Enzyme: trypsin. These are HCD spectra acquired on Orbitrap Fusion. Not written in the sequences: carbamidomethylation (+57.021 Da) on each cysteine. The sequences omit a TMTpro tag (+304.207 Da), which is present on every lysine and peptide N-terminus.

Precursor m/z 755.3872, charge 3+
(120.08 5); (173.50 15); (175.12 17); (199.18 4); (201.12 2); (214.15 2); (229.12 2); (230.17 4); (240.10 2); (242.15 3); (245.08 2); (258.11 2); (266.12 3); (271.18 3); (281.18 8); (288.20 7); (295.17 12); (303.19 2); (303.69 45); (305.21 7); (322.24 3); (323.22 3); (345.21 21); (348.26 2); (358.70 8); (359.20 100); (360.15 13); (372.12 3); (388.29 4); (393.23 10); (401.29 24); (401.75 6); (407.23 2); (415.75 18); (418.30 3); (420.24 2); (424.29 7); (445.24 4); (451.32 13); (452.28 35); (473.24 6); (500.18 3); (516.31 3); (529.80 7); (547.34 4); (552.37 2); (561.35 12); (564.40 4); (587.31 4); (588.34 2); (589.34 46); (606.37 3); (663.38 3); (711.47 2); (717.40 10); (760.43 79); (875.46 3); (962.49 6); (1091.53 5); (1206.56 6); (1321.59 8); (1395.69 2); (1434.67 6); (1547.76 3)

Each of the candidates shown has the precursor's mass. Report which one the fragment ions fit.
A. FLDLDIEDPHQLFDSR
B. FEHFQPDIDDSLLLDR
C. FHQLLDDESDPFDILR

Option C, FHQLLDDESDPFDILR.

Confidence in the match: 99%
Peak labels:
y1: 175.12
y2: 288.20
y3: 401.29
y4: 516.31
y5: 663.38
y6: 760.43
y7: 875.46
y8: 962.49
y9: 1091.53
y10: 1206.56
y11: 1321.59
y12: 1434.67
y13: 1547.76
b1: 452.28
b2: 589.34
b2++: 295.17
b3: 717.40
b3++: 359.20
b4++: 415.75
b6++: 529.80
b7++: 587.31
y2-NH3: 271.18
y8-NH3++: 473.24
b4-NH3++: 407.23
a1: 424.29
a2: 561.35
internal LD-CO: 201.12
internal QL-CO: 214.15
internal LD: 229.12
internal QL: 242.15
internal DE: 245.08
internal HQ: 266.12
internal DPF: 360.15
imm. F: 120.08
cleaved tag: 305.21